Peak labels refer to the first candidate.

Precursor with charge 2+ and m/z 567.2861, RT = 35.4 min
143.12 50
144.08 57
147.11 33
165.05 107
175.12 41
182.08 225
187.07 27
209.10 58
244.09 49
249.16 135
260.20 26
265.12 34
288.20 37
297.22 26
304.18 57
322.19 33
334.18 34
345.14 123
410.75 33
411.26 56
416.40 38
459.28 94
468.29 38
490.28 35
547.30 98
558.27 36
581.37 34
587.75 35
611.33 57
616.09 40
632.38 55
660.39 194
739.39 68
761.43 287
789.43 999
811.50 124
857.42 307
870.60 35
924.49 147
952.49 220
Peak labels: 182.08 [y1 +Y], 345.14 [y2 +Y], 490.28 [b4], 547.30 [b5 +G], 660.39 [b6 +L], 789.43 [b7 +E], 952.49 [b8 +Y], 632.38 [a6], 761.43 [a7], 924.49 [a8], 334.18 [int. GYI]
Plausible peptides:
  RGYIGLEYY (almost certain, 99%)
Chemical formula: C54H76N12O15
Monoisotopic mass: 1132.5553 Da
Mass error: +2.1 ppm
Bond coverage: 5 of 8
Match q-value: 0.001
Order not shown by the fragments: R1-I4

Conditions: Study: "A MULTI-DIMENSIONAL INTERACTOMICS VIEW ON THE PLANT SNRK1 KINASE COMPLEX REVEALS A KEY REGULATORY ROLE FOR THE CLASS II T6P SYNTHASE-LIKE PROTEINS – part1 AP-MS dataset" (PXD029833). The material is from Arabidopsis thaliana. Protein cleavage by trypsin.